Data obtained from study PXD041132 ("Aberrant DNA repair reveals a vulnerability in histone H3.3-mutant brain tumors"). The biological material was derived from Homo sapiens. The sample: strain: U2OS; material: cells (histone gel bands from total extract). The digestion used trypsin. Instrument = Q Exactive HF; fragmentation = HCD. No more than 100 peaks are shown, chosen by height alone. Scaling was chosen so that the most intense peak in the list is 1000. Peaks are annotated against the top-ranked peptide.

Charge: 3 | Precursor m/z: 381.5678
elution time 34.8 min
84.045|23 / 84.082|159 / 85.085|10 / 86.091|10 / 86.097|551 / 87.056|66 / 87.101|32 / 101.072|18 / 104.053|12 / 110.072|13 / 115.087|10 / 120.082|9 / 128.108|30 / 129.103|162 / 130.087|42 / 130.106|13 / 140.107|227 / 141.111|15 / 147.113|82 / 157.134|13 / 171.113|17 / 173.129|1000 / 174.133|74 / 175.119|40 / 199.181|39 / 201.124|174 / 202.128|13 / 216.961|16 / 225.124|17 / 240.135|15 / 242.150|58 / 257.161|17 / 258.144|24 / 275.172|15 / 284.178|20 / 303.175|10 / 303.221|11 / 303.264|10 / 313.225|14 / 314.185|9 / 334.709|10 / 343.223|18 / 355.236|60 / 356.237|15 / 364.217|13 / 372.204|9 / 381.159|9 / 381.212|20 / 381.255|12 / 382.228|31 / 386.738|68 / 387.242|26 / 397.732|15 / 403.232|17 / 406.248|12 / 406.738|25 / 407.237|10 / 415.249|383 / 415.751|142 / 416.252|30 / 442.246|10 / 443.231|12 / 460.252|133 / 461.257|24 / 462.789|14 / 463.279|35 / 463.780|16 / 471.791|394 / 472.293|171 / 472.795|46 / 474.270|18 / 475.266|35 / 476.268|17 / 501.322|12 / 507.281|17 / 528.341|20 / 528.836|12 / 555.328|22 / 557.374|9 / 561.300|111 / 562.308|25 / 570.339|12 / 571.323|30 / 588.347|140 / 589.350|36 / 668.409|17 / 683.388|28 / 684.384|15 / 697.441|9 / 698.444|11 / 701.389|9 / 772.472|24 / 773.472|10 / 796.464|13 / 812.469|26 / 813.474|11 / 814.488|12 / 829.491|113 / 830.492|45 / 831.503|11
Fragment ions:
ion	m/z
y1	147.113
y2	275.172
y3	403.232
y4	460.252
y5	588.347
y6	772.472
y6++	386.738
y7	829.491
y7++	415.249
y8++	471.791
b2	201.124
y1-H2O	129.103
y1-NH3	130.087
y2-H2O	257.161
y2-NH3	258.144
y4-H2O	442.246
y4-NH3	443.231
y5-NH3	571.323
y7-NH3	812.469
y7-NH3++	406.738
y8-NH3++	463.279
a2	173.129
internal IG	171.113
internal GK[Propionyl]	242.150
internal K[Propionyl]K	313.225
internal KGQ	314.185
internal IGK[Propionyl]	355.236
Q-NH3 immonium	84.045
K-NH3 immonium	84.082
L/I immonium	86.097
Q immonium	101.072
K-NH3 immonium iso1	85.085
L/I immonium iso1	87.101
y1-H2O iso1	130.106
a2 iso1	174.133
b2 iso1	202.128
internal IGK[Propionyl] iso1	356.237
y6++ iso1	387.242
y7-NH3++ iso1	407.237
y7++ iso1	415.751
y7++ iso2	416.252
y4 iso1	461.257
y8-NH3++ iso1	463.780
y8++ iso1	472.293
y8++ iso2	472.795
y5 iso1	589.350
y6 iso1	773.472
y7-NH3 iso1	813.474
y7 iso1	830.492
Candidate sequences: {"SLIGK[Propionyl]KGQQK": "probable"}
PTMs: propionylation on K5 | Chemical formula: C50H91N15O15 | Calculated mass: 1141.6819 Da | Precursor mass error: -0.3 ppm | Bond coverage: 8 of 9 | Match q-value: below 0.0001 | Neutral mass: 1141.682 Da | Order not shown by the fragments: S1-L2